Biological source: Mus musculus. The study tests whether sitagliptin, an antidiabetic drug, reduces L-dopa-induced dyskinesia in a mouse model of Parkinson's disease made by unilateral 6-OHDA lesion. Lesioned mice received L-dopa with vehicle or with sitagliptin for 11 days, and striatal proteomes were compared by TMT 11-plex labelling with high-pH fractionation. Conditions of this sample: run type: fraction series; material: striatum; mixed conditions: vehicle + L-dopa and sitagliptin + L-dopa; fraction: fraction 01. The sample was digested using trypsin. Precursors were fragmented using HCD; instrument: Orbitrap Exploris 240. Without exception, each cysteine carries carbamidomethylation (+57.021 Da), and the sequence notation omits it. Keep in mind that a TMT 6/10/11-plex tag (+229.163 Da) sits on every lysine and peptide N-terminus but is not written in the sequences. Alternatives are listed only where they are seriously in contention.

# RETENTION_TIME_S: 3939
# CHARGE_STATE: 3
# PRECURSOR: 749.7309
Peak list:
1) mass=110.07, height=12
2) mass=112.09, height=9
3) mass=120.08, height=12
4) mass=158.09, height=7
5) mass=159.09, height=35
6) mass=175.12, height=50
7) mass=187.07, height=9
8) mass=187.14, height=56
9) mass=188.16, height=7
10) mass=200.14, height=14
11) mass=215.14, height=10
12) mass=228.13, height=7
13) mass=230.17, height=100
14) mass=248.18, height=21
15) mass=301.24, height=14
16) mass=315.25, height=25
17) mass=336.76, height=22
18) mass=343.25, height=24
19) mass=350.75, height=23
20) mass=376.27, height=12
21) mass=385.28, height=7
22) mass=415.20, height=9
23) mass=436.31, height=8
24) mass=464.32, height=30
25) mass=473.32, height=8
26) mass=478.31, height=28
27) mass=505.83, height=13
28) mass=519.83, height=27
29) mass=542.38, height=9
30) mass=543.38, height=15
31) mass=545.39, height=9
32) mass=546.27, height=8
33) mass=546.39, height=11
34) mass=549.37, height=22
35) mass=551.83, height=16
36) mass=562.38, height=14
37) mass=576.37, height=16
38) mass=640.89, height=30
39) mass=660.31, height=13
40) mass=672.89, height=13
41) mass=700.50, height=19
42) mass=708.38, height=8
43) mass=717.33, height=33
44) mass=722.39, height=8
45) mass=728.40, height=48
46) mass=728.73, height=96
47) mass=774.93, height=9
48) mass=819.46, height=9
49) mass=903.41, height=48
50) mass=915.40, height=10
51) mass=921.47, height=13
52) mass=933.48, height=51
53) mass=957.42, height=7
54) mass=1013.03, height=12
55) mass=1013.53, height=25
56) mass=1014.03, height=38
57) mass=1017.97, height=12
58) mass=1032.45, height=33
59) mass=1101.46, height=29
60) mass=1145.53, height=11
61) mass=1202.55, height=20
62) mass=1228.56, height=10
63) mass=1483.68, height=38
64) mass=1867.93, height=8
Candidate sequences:
1. LKPGTM(+15.99)IEWGNNWAR | 99%
Calculated monoisotopic mass: 2246.2036 Da | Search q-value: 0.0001 | Source protein: Protein NipSnap homolog 1 (Nipsnap1, O55125) | Position in protein: 192-206 | Protein's organism: Mus musculus | Measured neutral mass: 2246.171 Da | Residues the ladder does not order: P3-T5, N12-A14
Assigned peaks: 112.09 is imm. R-NH3 | 158.09 is y1-NH3 | 159.09 is imm. W | 175.12 is y1 | 230.17 is tag ion | 315.25 is a1 | 343.25 is b1 | 350.75 is b2^2 | 415.20 is y3-NH3 | 478.31 is b5^2 | 546.27 is y4 | 551.83 is b6^2 | 660.31 is y5 | 672.89 is b8^2 | 700.50 is b2 | 717.33 is y6 | 728.40 is p-CH4SO^3 | 728.73 is p-CH4SO^3 isotope | 903.41 is y7 | 1032.45 is y8 | 1145.53 is y9 | 1228.56 is y10-CH4SO | 1483.68 is y13-CH4SO